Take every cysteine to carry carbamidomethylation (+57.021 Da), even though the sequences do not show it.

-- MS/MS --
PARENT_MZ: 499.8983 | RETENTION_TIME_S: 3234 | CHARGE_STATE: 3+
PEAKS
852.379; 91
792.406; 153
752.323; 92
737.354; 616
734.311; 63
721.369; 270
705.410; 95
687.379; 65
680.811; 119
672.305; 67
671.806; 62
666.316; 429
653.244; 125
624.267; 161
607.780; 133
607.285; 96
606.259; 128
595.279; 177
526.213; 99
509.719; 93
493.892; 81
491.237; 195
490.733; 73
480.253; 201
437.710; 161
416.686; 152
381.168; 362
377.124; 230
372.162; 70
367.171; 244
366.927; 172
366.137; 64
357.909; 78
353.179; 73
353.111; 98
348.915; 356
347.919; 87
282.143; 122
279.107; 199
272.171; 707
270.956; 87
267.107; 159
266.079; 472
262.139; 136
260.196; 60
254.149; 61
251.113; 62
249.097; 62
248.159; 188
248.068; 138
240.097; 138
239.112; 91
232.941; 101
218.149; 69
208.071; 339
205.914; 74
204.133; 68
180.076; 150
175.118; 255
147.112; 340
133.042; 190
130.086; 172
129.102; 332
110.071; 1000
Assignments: 175.118 is y1, 480.253 is y4, 595.279 is y5, 666.316 is y6, 737.354 is y7, 437.710 is y8²⁺, 680.811 is y13²⁺, 267.107 is b2, 624.267 is b6, 381.168 is b7²⁺, 416.686 is b8²⁺, 509.719 is b10²⁺, 607.285 is y12-H2O²⁺, 607.780 is y12-NH3²⁺, 671.806 is y13-H2O²⁺, 249.097 is b2-H2O, 606.259 is b6-H2O, 372.162 is b7-H2O²⁺, 239.112 is a2, 367.171 is a3, 493.892 is parent-H2O³⁺, 110.071 is imm. H, 672.305 is y13-H2O²⁺ isotope
Call: HEQAGTHAADAYAR - very strong, 99%
Theoretical neutral mass: 1496.6757 Da
Share of listed intensity explained: 42%
Cleavages seen: 8 of 13
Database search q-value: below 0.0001
Observed mass: 1496.673 Da

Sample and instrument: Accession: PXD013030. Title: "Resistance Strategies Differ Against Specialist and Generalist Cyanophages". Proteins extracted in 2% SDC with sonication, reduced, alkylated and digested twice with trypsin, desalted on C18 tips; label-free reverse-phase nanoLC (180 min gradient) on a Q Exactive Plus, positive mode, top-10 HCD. Sample details: organism: Synechococcus; treatment: cyanophage infection. The enzyme used for digestion was trypsin. MS/MS fragmentation: HCD.